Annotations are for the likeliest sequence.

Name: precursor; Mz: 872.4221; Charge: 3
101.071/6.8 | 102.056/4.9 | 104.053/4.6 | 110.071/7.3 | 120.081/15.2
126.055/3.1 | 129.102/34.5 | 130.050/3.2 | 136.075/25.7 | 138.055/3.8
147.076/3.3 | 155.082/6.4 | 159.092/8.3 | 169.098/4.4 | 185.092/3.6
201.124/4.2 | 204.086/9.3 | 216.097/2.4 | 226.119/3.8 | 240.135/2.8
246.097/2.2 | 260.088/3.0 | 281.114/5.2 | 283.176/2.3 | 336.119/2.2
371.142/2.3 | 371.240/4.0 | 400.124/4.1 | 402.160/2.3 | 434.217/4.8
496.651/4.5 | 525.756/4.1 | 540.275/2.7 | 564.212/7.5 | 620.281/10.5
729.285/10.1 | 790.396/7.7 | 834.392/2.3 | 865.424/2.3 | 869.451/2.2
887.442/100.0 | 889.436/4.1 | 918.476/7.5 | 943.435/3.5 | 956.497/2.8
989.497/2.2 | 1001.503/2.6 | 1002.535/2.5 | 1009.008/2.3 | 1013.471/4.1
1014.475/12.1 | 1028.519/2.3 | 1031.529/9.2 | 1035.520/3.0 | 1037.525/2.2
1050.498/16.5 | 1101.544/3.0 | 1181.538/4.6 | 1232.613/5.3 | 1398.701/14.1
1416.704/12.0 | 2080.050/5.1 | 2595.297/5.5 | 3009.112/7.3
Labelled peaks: y(1) at 147.08 | y(3) at 434.22 | y(5) at 620.28 | y(7) at 790.40 | y(8) at 887.44 | y(9) at 1050.50 | y(9) 2+ at 525.76 | y(10) at 1181.54 | b(8) at 918.48 | b(12) at 1232.61 | y(1)-NH3 at 130.05 | b(2)-H2O at 226.12 | b(10)-NH3 at 1101.54 | b(14)-H2O at 1416.70 | b(19)-H2O 2+ at 989.50 | internal PG at 155.08 | internal LS at 201.12 | internal GGT at 216.10 | imm(Q) at 101.07 | imm(M) at 104.05 | imm(Y) at 136.08
Candidates, best first:
1. KDLYANNVLSGGTTMYPGIADRMQ	high
Modified residues: none
Backbone bonds with an ion: 9 of 23
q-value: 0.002
Neutral mass: 2614.244 Da

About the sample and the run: The sample material stems from Mus musculus. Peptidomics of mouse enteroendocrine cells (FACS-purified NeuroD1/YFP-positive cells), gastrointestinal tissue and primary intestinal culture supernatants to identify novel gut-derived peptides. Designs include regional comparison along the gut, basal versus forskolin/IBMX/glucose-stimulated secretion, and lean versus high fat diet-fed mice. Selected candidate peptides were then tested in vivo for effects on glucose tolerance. No protease digestion was performed before the peptides were measured. The experiment used Q Exactive as its mass spectrometer.